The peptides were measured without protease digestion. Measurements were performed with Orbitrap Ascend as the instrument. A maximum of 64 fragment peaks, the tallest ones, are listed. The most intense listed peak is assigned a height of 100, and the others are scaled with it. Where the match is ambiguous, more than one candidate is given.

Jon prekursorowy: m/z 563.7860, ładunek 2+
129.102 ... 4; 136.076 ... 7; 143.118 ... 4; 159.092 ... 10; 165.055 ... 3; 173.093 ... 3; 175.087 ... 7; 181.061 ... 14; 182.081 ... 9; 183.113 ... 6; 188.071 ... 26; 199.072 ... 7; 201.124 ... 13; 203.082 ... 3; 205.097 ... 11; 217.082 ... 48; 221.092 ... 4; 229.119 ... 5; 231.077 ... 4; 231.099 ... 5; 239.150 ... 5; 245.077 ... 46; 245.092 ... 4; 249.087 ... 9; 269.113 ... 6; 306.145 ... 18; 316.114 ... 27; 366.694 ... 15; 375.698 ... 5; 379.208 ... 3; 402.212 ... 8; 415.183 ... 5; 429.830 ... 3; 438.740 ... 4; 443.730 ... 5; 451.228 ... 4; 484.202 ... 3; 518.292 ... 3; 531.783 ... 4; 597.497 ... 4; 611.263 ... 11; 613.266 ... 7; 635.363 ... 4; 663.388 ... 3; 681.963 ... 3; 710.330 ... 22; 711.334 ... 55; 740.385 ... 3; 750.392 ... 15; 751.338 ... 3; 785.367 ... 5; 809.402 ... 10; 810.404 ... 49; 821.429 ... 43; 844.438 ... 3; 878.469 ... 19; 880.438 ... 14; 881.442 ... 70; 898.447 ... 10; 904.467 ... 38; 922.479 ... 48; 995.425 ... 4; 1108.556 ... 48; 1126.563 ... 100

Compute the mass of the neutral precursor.
From (m/z − 1.00728) × 2 we get 1125.557 Da.

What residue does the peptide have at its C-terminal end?
Tryptophan, W.

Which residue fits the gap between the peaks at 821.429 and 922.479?
That is a gap of 101.050, so it matches threonine (T) (residue mass 101.048).

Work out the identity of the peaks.
- 205.097: y1 +W
- 306.145: y2 +T
- 785.367: y6
- 898.447: y7 +I
- 229.119: b2 +EV
- 635.363: b5 +IRH
- 750.392: b6 +D
- 375.698: b6 2+
- 821.429: b7 +A
- 922.479: b8 +T
- 611.263: y5-H2O
- 880.438: y7-H2O
- 366.694: b6-H2O 2+
- 402.212: b7-H2O 2+
- 904.467: b8-H2O
- 201.124: a2
- 1126.563: precursor
- 159.092: imm. W

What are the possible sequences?
* EVIRHDATW [almost certain]

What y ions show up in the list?
y1, y2, y6 and y7.

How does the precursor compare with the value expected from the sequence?
The calculated m/z equals 563.7856; accordingly, the error equals +0.7 ppm.

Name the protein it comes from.
DDB1- and CUL4-associated factor 15 (DCAF15, Q66K64), residues 456 to 464.

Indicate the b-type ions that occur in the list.
b2, b5, b6, b7 and b8.